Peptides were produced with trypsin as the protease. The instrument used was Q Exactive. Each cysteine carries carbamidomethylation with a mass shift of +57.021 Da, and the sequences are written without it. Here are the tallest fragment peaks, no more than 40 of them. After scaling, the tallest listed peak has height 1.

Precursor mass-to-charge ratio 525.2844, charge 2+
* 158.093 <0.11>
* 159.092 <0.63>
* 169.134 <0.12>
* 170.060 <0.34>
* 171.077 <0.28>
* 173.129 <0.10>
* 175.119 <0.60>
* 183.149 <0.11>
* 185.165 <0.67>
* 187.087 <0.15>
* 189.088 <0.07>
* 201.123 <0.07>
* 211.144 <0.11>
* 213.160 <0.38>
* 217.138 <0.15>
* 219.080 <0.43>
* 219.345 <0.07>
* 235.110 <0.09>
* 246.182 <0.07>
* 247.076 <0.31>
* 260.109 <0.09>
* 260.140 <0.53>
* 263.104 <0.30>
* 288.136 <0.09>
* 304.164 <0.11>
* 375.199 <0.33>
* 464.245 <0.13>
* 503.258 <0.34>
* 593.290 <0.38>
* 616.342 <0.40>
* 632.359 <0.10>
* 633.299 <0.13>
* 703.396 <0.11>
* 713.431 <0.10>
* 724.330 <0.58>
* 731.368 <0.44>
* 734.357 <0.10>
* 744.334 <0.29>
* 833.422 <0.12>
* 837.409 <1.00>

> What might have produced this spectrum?
* LVIMESTTR	secure, 99%

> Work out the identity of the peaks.
mz,ion
158.093,y1-NH3
175.119,y1
185.165,a2
213.160,b2
464.245,y4
593.290,y5
724.330,y6
837.409,y7

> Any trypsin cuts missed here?
No, none.